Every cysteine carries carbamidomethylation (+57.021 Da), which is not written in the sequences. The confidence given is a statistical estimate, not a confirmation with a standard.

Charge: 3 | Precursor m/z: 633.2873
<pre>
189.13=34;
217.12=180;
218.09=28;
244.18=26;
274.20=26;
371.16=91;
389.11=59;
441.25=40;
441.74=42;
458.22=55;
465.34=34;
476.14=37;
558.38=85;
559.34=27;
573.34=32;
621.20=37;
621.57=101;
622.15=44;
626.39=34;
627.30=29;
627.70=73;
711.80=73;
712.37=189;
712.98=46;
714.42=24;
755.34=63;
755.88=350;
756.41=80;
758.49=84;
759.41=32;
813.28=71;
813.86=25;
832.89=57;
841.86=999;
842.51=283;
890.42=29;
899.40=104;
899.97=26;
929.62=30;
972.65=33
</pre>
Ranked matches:
1) TDGDSYDTDGISLFHVR	almost certain
Modifications: none
Molecular formula: C81H120N22O31
Calculated monoisotopic mass: 1896.8490 Da
Precursor error: -4.7 ppm
Source protein: HP domain-containing protein (AB1Y20_017897, A0AB34JQ23)
Protein positions: 520-536
Order not shown by the fragments: G3-D4, Y6-I11, S12-L13, F14-R17
Annotated peaks:
| m/z | ion |
|---|---|
| 841.86 | y15²⁺ |
| 217.12 | b2 |
| 899.40 | y16²⁺ |
| 621.57 | y11-H2O²⁺ |
| 371.16 | b4-H2O |
| 558.38 | y4 |
| 758.49 | y6 |
| 711.80 | y12²⁺ |
| 755.34 | y13²⁺ |
| 389.11 | b4 |
| 458.22 | b5-H2O |
| 476.14 | b5 |
| 621.20 | b6-H2O |
| 189.13 | a2 |
| 759.41 | y6 isotope |
| 559.34 | y4 isotope |

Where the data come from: The analysed material came from Prymnesium parvum. Conditions of this sample: strain: 12B1; material: lyophilized cell pellet; extract: tryptic peptides (urea/SDS lysate). Protein cleavage by trypsin. Peptides were fragmented with CID and the spectra were recorded on Orbitrap Fusion. Low-resolution MS/MS; allow 0.5 m/z on fragment masses.